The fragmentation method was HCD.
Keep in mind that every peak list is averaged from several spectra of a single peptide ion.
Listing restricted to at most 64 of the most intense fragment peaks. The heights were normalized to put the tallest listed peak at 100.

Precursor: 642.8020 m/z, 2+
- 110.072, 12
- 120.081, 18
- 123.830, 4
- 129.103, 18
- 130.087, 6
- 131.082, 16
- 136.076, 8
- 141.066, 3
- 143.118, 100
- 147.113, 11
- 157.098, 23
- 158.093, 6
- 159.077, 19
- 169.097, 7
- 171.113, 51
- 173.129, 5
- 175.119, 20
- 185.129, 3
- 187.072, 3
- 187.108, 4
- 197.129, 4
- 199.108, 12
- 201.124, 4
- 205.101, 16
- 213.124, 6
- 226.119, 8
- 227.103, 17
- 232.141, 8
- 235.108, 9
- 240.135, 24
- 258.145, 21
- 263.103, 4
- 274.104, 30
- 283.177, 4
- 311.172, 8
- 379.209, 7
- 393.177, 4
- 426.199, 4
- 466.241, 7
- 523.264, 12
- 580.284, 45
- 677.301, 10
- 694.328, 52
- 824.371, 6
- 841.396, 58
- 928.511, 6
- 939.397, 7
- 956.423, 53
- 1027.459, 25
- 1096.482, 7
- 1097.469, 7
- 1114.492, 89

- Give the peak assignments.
  175.119 y1 +R; 232.141 y2 +G; 379.209 y3 +F; 466.241 y4 +S; 523.264 y5 +G; 580.284 y6 +G; 694.328 y7 +N; 841.396 y8 +F; 956.423 y9 +D; 1027.459 y10 +A; 1114.492 y11 +S; 171.113 b2 +AV; 258.145 b3 +S; 158.093 y1-17; 677.301 y7-17; 824.371 y8-17; 939.397 y9-17; 1096.482 y11-18; 1097.469 y11-17; 240.135 b3-18; 311.172 b4-18; 426.199 b5-18; 143.118 a2; 131.082 int SA-28; 141.066 int SA-18; 159.077 int SA; 169.097 int VS-18; 187.072 int AD; 187.108 int VS; 205.101 int FG; 235.108 int SF; 263.103 int DF; 274.104 int SAD; 120.081 F immonium

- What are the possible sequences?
  AVSADFNGGSFGR
Certainty: 99%

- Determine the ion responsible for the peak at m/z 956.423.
  The peak at m/z 956.423 is assigned to y9, which represents the last 9 residues (DFNGGSFGR), charge 1+.

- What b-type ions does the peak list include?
  b2 and b3.